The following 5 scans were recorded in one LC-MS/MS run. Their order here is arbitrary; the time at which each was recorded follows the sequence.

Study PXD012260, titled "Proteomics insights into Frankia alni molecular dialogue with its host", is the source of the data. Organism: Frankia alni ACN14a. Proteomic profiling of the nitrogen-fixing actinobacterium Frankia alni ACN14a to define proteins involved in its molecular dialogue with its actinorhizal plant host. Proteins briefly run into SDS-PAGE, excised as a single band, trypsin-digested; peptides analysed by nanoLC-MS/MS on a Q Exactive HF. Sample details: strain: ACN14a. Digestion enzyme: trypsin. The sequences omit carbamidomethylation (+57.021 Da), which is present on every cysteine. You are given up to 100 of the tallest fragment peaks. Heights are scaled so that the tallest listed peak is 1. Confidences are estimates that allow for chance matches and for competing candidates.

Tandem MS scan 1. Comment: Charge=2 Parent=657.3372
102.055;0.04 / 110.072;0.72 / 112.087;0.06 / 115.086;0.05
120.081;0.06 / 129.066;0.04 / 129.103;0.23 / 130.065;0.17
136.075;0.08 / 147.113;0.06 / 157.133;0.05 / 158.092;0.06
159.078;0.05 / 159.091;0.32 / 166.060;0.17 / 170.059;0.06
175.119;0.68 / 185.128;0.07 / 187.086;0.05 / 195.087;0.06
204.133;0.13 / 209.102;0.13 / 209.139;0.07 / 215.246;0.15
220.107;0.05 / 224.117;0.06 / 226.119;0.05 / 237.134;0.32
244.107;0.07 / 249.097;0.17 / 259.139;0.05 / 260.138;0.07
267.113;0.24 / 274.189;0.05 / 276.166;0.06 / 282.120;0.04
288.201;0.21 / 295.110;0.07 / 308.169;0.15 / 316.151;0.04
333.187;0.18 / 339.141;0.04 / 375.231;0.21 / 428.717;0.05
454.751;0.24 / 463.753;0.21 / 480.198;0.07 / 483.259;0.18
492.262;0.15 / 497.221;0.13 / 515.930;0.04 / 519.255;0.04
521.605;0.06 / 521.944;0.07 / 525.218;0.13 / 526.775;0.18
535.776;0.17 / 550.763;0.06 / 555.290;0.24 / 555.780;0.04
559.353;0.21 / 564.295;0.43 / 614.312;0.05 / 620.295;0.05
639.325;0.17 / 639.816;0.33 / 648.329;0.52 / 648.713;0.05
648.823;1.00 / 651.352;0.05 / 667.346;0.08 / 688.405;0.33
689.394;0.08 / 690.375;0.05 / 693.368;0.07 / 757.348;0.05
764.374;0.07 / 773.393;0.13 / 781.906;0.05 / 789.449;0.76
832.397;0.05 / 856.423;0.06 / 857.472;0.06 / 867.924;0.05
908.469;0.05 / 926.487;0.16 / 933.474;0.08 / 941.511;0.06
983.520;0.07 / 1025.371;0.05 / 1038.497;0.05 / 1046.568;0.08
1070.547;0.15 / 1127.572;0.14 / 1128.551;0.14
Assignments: immonium E = 102.055 | immonium H = 110.072 | immonium R-NH3 = 112.087 | AI-CO internal = 157.133 | y1-NH3+ = 158.092 | immonium W = 159.091 | y1+ = 175.119 | AI internal = 185.128 | GH internal = 195.087 | b2+ = 244.107 | y2-NH3+ = 259.139 | y2+ = 276.166 | SGH internal = 282.120 | GSGH internal = 339.141 | y3+ = 375.231 | y8-H2O++ = 454.751 | y8++ = 463.753 | y9-H2O++ = 483.259 | y9++ = 492.262 | a5+ = 497.221 | b5+ = 525.218 | y10-H2O++ = 526.775 | y10++ = 535.776 | y11-H2O++ = 555.290 | y11-NH3++ = 555.780 | y5+ = 559.353 | y11++ = 564.295 | prec-H2O++ = 648.329 | prec-NH3++ = 648.823 | y6+ = 688.405 | y7+ = 789.449 | y8+ = 926.487 | y9+ = 983.520 | b10+ = 1038.497 | y10+ = 1070.547 | y11+ = 1127.572
Peptide candidates: {"WGSGHTEAIVTR": "good, 90%"}
Elution time: 23.7 minutes

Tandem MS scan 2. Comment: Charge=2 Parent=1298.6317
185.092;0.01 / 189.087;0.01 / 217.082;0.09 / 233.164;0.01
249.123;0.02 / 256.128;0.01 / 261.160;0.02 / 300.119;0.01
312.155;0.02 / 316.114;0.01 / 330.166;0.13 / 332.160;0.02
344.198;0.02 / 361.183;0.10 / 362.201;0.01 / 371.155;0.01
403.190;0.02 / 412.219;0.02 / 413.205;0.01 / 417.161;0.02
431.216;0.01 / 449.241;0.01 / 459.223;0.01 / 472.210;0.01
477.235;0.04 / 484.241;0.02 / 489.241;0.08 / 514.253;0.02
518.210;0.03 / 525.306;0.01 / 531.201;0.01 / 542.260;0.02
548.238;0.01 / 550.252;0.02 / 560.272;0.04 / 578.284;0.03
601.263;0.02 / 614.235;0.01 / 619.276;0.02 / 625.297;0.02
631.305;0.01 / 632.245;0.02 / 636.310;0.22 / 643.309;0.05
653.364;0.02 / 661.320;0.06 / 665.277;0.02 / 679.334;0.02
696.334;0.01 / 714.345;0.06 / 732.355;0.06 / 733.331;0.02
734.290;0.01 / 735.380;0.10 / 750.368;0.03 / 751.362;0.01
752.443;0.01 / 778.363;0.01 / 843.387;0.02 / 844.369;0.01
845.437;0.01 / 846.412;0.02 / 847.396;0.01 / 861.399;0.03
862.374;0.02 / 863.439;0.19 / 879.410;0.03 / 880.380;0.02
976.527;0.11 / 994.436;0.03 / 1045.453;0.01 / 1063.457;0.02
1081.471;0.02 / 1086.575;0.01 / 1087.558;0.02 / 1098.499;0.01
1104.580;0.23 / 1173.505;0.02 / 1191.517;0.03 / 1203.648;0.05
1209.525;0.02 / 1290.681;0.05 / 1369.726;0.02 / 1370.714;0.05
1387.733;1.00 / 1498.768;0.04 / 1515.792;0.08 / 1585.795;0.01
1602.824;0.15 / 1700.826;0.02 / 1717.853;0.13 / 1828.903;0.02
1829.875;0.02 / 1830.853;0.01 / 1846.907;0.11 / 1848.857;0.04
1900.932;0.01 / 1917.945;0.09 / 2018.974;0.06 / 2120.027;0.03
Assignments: PS internal = 185.092 | a2+ = 189.087 | b2+ = 217.082 | IF-CO internal = 233.164 | FT internal = 249.123 | IF internal = 261.160 | b3-H2O+ = 312.155 | AED internal = 316.114 | b3+ = 330.166 | y3+ = 361.183 | QPSV internal = 412.219 | TAED internal = 417.161 | a4+ = 449.241 | b4-H2O+ = 459.223 | y4-NH3+ = 472.210 | b4+ = 477.235 | y4+ = 489.241 | PSVQI internal = 525.306 | b5-H2O+ = 560.272 | b5+ = 578.284 | y5+ = 636.310 | PSVQIQ internal = 653.364 | b6-H2O+ = 661.320 | b6+ = 679.334 | b7-H2O+ = 732.355 | y6+ = 735.380 | b7+ = 750.368 | y7-NH3+ = 846.412 | b8-H2O+ = 861.399 | y7+ = 863.439 | b8+ = 879.410 | y8+ = 976.527 | b9+ = 994.436 | b10-H2O+ = 1063.457 | b10+ = 1081.471 | y9-H2O+ = 1086.575 | y9-NH3+ = 1087.558 | y9+ = 1104.580 | b11-H2O+ = 1191.517 | y10+ = 1203.648 | b11+ = 1209.525 | y11+ = 1290.681 | y12-H2O+ = 1369.726 | y12-NH3+ = 1370.714 | y12+ = 1387.733 | y13-NH3+ = 1498.768 | y13+ = 1515.792 | y14-NH3+ = 1585.795 | y14+ = 1602.824 | y15-NH3+ = 1700.826 | y15+ = 1717.853 | y16-NH3+ = 1829.875 | y16+ = 1846.907 | y17+ = 1917.945 | y18+ = 2018.974 | y19+ = 2120.027
Peptide candidates: {"SEIFTTAEDSQPSVQIQVFQGER": "firm, 99%"}
Elution time: 54.0 minutes

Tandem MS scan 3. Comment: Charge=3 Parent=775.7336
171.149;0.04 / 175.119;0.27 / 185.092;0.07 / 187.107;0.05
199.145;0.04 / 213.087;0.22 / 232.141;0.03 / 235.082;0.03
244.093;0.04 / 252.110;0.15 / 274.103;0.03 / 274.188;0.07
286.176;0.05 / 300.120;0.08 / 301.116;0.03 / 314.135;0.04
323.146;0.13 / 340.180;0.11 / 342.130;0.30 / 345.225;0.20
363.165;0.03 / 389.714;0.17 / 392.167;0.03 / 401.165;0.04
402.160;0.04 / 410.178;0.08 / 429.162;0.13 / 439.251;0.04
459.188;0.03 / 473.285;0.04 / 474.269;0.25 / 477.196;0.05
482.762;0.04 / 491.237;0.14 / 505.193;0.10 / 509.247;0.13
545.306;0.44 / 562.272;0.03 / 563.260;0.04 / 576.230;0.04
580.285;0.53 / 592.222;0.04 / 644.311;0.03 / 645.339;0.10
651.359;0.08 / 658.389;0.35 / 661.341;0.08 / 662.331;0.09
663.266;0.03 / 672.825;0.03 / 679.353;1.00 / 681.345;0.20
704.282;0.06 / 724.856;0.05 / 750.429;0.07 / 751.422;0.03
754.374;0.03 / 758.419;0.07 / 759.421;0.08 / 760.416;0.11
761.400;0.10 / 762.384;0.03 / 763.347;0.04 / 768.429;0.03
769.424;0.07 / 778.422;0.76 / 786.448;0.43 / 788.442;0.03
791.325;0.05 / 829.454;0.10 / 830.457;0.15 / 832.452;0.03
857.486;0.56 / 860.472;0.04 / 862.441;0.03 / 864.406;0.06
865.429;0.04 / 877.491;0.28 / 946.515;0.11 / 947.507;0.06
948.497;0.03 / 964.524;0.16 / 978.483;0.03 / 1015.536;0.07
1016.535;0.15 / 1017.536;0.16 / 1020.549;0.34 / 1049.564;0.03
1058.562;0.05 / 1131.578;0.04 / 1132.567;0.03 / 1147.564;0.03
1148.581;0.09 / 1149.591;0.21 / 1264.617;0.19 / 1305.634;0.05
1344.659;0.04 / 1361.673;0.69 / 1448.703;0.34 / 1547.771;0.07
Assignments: VV-CO internal = 171.149 | y1+ = 175.119 | SP internal = 185.092 | SV internal = 187.107 | VV internal = 199.145 | PD internal = 213.087 | b2-NH3+ = 235.082 | b2+ = 252.110 | y2+ = 274.188 | VVS internal = 286.176 | SPD internal = 300.120 | b3+ = 323.146 | b7++ = 340.180 | PDE internal = 342.130 | y3+ = 345.225 | YAQ internal = 363.165 | b8++ = 389.714 | b4-H2O+ = 392.167 | b4+ = 410.178 | SPDE internal = 429.162 | b9++ = 439.251 | y4+ = 474.269 | b10++ = 482.762 | b5-H2O+ = 491.237 | PDEY internal = 505.193 | b5+ = 509.247 | y5+ = 545.306 | b6-H2O+ = 562.272 | b6-NH3+ = 563.260 | PDEYA internal = 576.230 | b6+ = 580.285 | a7+ = 651.359 | y6+ = 658.389 | b7-H2O+ = 661.341 | b7-NH3+ = 662.331 | y12-NH3++ = 672.825 | b7+ = 679.353 | y12++ = 681.345 | y13++ = 724.856 | a8+ = 750.429 | b8-H2O+ = 760.416 | b8-NH3+ = 761.400 | y7-NH3+ = 769.424 | b8+ = 778.422 | y7+ = 786.448 | y8+ = 857.486 | b9+ = 877.491 | b10-H2O+ = 946.515 | b10+ = 964.524 | y9+ = 1020.549 | y10-H2O+ = 1131.578 | y10-NH3+ = 1132.567 | y10+ = 1149.591 | y11+ = 1264.617 | b13+ = 1305.634 | y12+ = 1361.673 | y13+ = 1448.703 | y14+ = 1547.771
Peptide candidates: {"NHASVAVVVSPDEYAQLAEAVR": "firm, 99%"}
Further peaks fit a co-eluting peptide: TGDQMWALGDQLGR [z=2] - y2+ = 232.141 | b3+ = 274.103 | b4+ = 402.160 | y4+ = 473.285 | y7+ = 758.419 | y8+ = 829.454 | y9+ = 1015.536
Elution time: 52.9 minutes

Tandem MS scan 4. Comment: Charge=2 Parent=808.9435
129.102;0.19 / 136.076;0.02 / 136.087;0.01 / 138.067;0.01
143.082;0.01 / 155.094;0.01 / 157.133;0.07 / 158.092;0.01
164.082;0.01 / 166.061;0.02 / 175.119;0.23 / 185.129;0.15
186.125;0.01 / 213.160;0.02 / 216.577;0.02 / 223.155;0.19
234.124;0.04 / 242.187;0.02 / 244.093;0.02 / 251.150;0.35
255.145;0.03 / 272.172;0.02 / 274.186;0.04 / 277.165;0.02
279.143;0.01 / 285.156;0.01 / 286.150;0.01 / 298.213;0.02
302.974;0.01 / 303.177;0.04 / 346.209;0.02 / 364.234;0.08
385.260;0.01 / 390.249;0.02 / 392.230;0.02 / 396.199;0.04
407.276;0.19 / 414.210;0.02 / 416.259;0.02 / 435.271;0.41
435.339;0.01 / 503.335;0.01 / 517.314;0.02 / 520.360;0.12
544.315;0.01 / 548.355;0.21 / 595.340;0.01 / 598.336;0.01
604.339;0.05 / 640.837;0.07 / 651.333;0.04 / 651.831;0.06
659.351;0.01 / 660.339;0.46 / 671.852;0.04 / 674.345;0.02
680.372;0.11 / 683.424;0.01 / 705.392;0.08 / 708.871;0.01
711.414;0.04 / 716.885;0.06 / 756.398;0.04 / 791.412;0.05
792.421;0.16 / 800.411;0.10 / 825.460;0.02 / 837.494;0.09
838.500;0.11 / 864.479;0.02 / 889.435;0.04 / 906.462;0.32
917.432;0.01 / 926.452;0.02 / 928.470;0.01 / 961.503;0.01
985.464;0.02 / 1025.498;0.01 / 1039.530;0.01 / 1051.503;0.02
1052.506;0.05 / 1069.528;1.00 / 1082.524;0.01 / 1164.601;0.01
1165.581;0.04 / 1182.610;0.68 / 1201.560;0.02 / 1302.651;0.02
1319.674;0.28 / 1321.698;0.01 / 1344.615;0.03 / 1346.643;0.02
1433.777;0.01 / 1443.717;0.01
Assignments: immonium Y = 136.076 | a2+ = 157.133 | y1-NH3+ = 158.092 | y1+ = 175.119 | b2+ = 185.129 | IH-CO internal = 223.155 | IH internal = 251.150 | y2-NH3+ = 286.150 | b3+ = 298.213 | y2+ = 303.177 | LIH internal = 364.234 | a4+ = 407.276 | y3+ = 416.259 | b4+ = 435.271 | y4+ = 517.314 | a5+ = 520.360 | b5+ = 548.355 | y5+ = 604.339 | y11-H2O++ = 651.333 | y11-NH3++ = 651.831 | y11++ = 660.339 | a6+ = 683.424 | y6+ = 705.392 | b6+ = 711.414 | y12++ = 716.885 | y7+ = 792.421 | b7+ = 825.460 | y8-NH3+ = 889.435 | y8+ = 906.462 | y9-H2O+ = 1051.503 | y9-NH3+ = 1052.506 | y9+ = 1069.528 | y10-H2O+ = 1164.601 | y10-NH3+ = 1165.581 | y10+ = 1182.610 | y11-NH3+ = 1302.651 | y11+ = 1319.674
Peptide candidates: {"ALIHLYNSTSTLQR": "firm, 99%"}
Elution time: 37.2 minutes

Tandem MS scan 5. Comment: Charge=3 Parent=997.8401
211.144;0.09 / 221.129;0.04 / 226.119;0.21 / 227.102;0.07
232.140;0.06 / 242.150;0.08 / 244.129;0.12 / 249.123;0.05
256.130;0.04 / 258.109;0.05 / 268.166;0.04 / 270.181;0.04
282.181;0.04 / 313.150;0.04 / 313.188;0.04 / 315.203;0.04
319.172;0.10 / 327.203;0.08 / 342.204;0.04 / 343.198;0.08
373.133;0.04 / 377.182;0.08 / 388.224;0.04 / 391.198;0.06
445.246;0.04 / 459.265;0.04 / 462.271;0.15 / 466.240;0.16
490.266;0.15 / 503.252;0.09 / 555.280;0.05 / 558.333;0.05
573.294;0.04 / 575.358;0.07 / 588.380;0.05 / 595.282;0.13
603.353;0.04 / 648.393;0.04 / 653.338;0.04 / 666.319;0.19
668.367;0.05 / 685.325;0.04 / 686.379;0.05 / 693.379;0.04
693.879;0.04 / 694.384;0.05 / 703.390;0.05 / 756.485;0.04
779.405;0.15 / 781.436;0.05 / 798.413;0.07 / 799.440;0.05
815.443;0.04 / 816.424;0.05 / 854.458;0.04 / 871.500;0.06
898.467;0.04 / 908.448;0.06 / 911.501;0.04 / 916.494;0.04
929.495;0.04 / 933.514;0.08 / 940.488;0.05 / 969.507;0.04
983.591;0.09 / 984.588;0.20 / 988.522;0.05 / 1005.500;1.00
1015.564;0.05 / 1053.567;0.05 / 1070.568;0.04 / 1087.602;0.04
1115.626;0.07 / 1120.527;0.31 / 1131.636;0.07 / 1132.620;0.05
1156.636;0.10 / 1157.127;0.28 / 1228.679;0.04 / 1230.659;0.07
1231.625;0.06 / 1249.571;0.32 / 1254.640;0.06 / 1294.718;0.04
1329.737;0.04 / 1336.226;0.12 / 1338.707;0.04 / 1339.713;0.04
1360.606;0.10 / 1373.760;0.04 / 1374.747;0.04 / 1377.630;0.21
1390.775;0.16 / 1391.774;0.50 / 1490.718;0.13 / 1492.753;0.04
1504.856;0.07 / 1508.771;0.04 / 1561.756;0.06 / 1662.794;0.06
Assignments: b3-H2O+ = 226.119 | PE internal = 227.102 | y2+ = 232.140 | LQ internal = 242.150 | b3+ = 244.129 | QE internal = 258.109 | ALQ internal = 313.188 | a4+ = 315.203 | y3+ = 319.172 | LLD internal = 342.204 | b4+ = 343.198 | QED internal = 373.133 | y4+ = 466.240 | y9++ = 503.252 | y5+ = 595.282 | y6+ = 666.319 | b7-H2O+ = 685.325 | y7+ = 779.405 | b8-H2O+ = 798.413 | b8+ = 816.424 | y8+ = 908.448 | b9-H2O+ = 911.501 | y9+ = 1005.500 | y10+ = 1120.527 | y11+ = 1249.571 | y12-NH3+ = 1360.606 | y12+ = 1377.630 | y13+ = 1490.718 | y14+ = 1561.756 | y15+ = 1662.794
Peptide candidates: {"GSVVSSWLLDLTATALQEDPELAEFSGR": "firm, 99%"}
Further peaks fit a co-eluting peptide: YGIGVIPYFPLANGLLTGK [z=2] - b4+ = 391.198 | b5+ = 490.266 | b6+ = 603.353 | y10+ = 983.591 | y13+ = 1390.775
Elution time: 60.3 minutes